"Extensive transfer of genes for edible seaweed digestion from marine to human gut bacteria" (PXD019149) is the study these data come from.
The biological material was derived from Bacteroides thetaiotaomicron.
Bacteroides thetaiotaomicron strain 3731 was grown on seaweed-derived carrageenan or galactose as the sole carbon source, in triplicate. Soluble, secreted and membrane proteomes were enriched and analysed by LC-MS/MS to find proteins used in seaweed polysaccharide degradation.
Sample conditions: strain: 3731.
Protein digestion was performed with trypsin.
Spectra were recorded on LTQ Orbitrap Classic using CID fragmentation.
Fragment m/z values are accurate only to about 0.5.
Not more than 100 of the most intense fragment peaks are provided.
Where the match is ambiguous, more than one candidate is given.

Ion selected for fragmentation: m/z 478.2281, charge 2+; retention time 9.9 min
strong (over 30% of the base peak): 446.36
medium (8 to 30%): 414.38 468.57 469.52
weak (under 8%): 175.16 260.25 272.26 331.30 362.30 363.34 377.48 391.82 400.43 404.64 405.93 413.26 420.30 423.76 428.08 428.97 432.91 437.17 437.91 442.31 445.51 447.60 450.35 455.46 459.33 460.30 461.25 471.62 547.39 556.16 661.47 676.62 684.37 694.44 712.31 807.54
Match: M(ox)M(ox)NFKPR - 90%
Calculated monoisotopic mass: 954.4415 Da | Matched intensity: 8% | Observed mass: 954.442 Da
Ions assigned: 272.26 [y2]; 400.43 [y3]; 556.16 [b4]; 661.47 [y5]